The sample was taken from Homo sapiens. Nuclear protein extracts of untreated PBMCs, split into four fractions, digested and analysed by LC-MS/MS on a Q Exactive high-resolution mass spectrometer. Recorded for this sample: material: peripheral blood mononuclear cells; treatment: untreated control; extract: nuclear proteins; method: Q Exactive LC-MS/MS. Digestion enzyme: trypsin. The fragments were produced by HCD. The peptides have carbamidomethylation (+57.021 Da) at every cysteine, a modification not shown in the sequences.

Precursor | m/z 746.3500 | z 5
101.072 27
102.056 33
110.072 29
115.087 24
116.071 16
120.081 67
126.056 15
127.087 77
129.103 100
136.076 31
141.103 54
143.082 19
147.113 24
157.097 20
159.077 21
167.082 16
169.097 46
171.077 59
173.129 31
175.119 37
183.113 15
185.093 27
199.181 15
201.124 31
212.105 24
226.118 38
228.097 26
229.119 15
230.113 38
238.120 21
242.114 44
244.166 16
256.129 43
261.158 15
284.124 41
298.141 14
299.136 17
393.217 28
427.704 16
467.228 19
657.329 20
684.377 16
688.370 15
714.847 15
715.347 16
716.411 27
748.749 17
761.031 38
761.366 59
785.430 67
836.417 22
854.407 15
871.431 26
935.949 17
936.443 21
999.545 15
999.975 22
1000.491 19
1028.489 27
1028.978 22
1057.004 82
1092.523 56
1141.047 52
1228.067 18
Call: STAPSAAASASASAAASSPAGGGAEALELLEHCGVCRER
ID confidence: high
Mods: only the fixed ones | Elemental formula: C150H247N49O58S2 | Calculated monoisotopic mass: 3726.7326 Da | Explained intensity: 43% | Bonds covered: 11 of 38 | Source protein: Transcription intermediary factor 1-beta (TRIM28, Q13263) | Protein's organism: Homo sapiens | Residues the ladder does not order: S1-A8, S9-A16, G23-A24, A26-E28, L29-E38
Peak identities:
102.056: imm. E
110.072: imm. H
171.077: b2-H2O
175.119: y1
212.105: int(SAA-H2O)
226.118: int(PAG)
230.113: int(SAA)
238.120: int(APS-H2O)
242.114: b3-H2O
256.129: int(APS)
657.329: b8
714.847: y11^2
715.347: y11^2+i
761.031: y21^3
761.366: y21^3+i
871.431: y14^2
935.949: y15^2
936.443: y15^2+i
999.975: y17^2
1028.489: y18^2
1057.004: y19^2
1092.523: y20^2
1141.047: y21^2
1228.067: y23^2